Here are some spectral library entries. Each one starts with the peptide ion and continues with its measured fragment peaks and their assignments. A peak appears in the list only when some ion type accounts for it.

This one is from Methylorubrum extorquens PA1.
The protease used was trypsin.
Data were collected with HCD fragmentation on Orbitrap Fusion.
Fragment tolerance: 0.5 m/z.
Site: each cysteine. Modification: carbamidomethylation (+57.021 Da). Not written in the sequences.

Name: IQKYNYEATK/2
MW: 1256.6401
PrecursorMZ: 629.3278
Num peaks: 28
129.24 27 y1-18
147.23 15 y1
214.14 4 a2
225.15 24 b2-17
230.12 3 y2-18
242.07 58 b2
248.23 12 y2
319.25 15 y3
430.31 3 y4-18
448.26 15 y4
508.70 34 y8^2
533.42 5 b4
564.03 100 y9-18^2
573.01 20 y9^2
707.39 4 y6-18
725.52 14 y6
726.62 5 y6+i
793.49 4 b6-17
810.47 4 b6
888.47 70 y7
889.50 27 y7+i
998.57 4 y8-18
999.41 3 y8-18+i
1016.53 100 y8
1017.56 36 y8+i
1127.55 6 y9-17
1144.69 5 y9
1145.50 3 y9+i
Match probability: 0.99

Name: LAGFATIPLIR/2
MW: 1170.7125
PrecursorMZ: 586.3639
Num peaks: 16
120.20 27 imm(F)
157.09 45 a2
175.10 14 y1
185.08 35 b2
242.14 51 b3
306.23 12 y5^2
361.27 43 a4
371.12 14 b4-18
401.26 10 y3
498.32 100 y4
656.32 16 b7-18
712.55 90 y6
713.58 19 y6+i
783.60 86 y7
987.58 62 y9
1058.52 16 y10
Match probability: 0.99

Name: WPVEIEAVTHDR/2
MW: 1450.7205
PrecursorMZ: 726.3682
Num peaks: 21
157.03 15 y1-18
175.29 21 y1
256.13 25 a2
284.11 20 b2
383.15 37 b3
512.25 15 b4
528.35 37 y4
584.95 34 y10^2
625.36 14 b5
627.41 16 y5
633.37 94 y11^2
698.25 42 y6
717.70 100 prec-18^2
827.45 51 y7
828.45 34 y7+i
940.56 58 y8
1051.58 17 y9-18
1069.54 60 y9
1070.57 16 y9+i
1168.59 44 y10
1265.72 27 y11
Match probability: 0.99